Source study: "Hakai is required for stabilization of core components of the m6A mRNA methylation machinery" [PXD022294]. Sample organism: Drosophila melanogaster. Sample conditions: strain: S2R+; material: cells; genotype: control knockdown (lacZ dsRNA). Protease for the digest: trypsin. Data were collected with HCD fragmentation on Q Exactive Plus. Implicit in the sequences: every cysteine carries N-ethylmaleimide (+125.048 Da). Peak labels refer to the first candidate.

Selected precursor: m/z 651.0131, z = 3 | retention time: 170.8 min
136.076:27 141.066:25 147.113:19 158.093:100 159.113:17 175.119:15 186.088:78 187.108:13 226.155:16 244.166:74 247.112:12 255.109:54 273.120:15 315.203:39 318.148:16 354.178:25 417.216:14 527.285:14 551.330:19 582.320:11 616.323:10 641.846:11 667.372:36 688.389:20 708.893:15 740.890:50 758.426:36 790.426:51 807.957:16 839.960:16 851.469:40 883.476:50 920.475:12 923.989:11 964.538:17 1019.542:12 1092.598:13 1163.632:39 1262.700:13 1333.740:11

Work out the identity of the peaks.
147.113 y1, 244.166 y2, 315.203 y3, 551.330 y5, 688.389 y6, 964.538 y8, 1092.598 y9, 1163.632 y10, 582.320 y10(2+), 1262.700 y11, 1333.740 y12, 667.372 y12(2+), 740.890 y13(2+), 790.426 y14(2+), 839.960 y15(2+), 883.476 y16(2+), 186.088 b2, 273.120 b3, 226.155 y2-H2O, 708.893 y13-CH4SO(2+), 758.426 y14-CH4SO(2+), 807.957 y15-CH4SO(2+), 255.109 b3-H2O, 354.178 b4-H2O, 158.093 a2, 159.113 internal SV-CO, 187.108 internal SV, 247.112 internal VM[+15.9949], 318.148 internal VM[+15.9949]A, 417.216 internal VVM[+15.9949]A, 136.076 imm. Y

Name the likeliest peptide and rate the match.
NASVVM[+15.9949]AVAQLYHHVAPK, 99%

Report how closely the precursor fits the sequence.
The calculated value is m/z 651.0121, and the resulting error is +1.5 ppm.

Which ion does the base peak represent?
m/z 158.093 is a2: the first 2 residues (NA), charge 1+, minus CO.

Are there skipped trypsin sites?
No, none.